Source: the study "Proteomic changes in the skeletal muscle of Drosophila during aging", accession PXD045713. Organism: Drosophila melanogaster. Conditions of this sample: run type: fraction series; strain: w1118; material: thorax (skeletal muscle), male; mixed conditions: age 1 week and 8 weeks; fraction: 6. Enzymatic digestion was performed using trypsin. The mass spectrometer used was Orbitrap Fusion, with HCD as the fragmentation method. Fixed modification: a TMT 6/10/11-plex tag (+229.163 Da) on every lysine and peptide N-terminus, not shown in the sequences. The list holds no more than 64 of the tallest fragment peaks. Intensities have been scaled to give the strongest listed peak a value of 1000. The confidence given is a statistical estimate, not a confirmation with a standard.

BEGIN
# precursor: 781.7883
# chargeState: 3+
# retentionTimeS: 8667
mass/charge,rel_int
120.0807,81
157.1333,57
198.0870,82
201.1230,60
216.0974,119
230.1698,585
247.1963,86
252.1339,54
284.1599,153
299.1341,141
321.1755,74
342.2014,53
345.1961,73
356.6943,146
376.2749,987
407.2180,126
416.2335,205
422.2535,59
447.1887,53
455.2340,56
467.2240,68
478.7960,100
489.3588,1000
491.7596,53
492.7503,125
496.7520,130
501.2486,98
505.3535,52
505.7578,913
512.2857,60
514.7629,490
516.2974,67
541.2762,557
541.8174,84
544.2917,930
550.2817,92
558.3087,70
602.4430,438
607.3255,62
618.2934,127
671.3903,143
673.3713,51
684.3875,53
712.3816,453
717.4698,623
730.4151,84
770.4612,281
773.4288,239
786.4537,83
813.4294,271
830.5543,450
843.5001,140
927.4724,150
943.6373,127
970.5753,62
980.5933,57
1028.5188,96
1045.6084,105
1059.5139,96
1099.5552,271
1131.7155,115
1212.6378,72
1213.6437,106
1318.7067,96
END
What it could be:
1. DAQPATNTAISTLLDILK, 99%
PTMs: only the fixed ones
Formula: C98[13C]8H181N23[15N]2O33
Theoretical neutral mass: 2342.3463 Da
Measured neutral mass: 2342.343 Da
Order taken from the database: P4-A5, S11-T12
Labelled peaks: {"489.3588": "y2+", "376.2749": "y1+", "544.2917": "b3+", "717.4698": "y4+", "230.1698": "cleaved tag", "712.3816": "b5+", "830.5543": "y5+", "602.4430": "y3+", "813.4294": "b6+", "1099.5552": "b9+", "416.2335": "b2+", "927.4724": "b7+", "843.5001": "y14-NH3++", "943.6373": "y6+", "216.0974": "internal TN", "1131.7155": "y8+", "1213.6437": "b10+ 13C", "1028.5188": "b8+", "198.0870": "internal TN-H2O", "345.1961": "b1+", "1212.6378": "b10+", "516.2974": "a3+", "201.1230": "internal IS", "342.2014": "internal LLD", "684.3875": "a5+"}